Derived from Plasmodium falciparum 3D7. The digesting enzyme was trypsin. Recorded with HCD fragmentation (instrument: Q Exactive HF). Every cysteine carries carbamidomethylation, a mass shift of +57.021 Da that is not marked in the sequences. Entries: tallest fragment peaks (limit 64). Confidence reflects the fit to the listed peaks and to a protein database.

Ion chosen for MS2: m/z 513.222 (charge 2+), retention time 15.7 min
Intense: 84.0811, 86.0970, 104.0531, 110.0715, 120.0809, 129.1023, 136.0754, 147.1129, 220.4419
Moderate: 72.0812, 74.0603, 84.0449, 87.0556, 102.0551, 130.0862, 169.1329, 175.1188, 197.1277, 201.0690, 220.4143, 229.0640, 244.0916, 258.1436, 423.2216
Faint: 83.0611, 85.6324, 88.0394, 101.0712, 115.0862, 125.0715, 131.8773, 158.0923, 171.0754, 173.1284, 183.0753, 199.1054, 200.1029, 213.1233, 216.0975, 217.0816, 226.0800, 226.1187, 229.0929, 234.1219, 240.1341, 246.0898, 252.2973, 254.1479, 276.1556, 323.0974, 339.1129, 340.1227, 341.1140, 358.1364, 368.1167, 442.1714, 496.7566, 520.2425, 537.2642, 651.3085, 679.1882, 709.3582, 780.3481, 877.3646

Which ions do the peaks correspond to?
y(1) +K = 147.11, y(2) +E = 276.16, y(3) +F = 423.22, y(4) +N = 537.26, y(5) +N = 651.31, y(6) +E = 780.35, b(2) +MN = 246.09, y(1)-H2O = 129.10, y(1)-NH3 = 130.09, y(2)-H2O = 258.14, y(4)-NH3 = 520.24, y(7)-NH3 = 877.36, b(2)-NH3 = 229.06, int NEN-H2O = 340.12, int NEN = 358.14, immonium E-H2O = 84.04, immonium K-NH3 = 84.08, immonium N = 87.06, immonium E = 102.06, immonium M = 104.05, immonium F = 120.08

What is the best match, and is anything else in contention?
MNENNFEK, 99%